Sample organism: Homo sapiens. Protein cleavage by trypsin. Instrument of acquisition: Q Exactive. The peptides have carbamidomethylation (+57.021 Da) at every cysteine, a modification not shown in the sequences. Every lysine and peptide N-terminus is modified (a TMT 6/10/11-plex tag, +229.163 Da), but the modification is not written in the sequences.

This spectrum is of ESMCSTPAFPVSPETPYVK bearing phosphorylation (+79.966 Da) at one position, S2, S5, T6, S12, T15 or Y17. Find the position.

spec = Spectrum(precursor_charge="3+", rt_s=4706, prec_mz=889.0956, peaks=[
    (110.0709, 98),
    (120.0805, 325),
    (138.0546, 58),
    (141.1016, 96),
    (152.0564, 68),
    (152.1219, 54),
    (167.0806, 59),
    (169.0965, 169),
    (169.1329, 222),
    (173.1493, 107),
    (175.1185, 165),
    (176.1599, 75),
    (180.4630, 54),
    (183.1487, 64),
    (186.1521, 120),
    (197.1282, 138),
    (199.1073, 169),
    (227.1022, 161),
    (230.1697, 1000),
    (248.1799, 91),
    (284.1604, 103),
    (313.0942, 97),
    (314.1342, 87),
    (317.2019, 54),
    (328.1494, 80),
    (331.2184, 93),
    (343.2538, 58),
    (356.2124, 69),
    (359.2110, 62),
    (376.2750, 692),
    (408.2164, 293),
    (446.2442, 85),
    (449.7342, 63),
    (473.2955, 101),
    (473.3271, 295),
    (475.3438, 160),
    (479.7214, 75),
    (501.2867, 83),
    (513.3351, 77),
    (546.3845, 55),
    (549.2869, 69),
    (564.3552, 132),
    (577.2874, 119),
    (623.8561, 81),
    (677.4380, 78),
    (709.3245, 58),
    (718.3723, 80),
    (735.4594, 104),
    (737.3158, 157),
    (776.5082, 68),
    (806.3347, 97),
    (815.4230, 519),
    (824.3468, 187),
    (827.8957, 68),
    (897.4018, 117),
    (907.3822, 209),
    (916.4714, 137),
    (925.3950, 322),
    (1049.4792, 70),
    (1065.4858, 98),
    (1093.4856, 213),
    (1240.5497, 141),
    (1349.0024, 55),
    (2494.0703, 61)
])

The peptide is ESMCSTPAFPVSPETPY[Phospho]VK; the site is Y17. With the modification on Y17 there is a fit to y4(2+) at 408.2164, y3 at 718.3723 and y4 at 815.4230; with it on T15 there is not. The ion evidence from y4(2+) at 408.2164, y4 at 815.4230 and y5 at 916.4714 matches a modified Y17 and not a modification on S12. ion(s): y4(2+) at 408.2164, y4 at 815.4230 and b6 at 925.3950 | fits: Y17 | does not fit: T6.

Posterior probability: 99%
Annotated peaks: 376.2750 -> y1; 475.3438 -> y2; 718.3723 -> y3; 815.4230 -> y4; 408.2164 -> y4(2+); 916.4714 -> y5; 359.2110 -> b1; 446.2442 -> b2; 577.2874 -> b3; 737.3158 -> b4; 824.3468 -> b5; 925.3950 -> b6; 1093.4856 -> b8; 1240.5497 -> b9; 449.7342 -> y5-H2O(2+); 806.3347 -> b5-H2O; 907.3822 -> b6-H2O; 331.2184 -> a1; 549.2869 -> a3; 709.3245 -> a4; 897.4018 -> a6; 1065.4858 -> a8; 141.1016 -> internal PA-CO; 169.0965 -> internal PA; 169.1329 -> internal PV-CO; 197.1282 -> internal PV; 199.1073 -> internal TP; 227.1022 -> internal PE; 284.1604 -> internal PVS; 314.1342 -> internal SPE; 328.1494 -> internal PET; 120.0805 -> immonium F; 230.1697 -> cleaved tag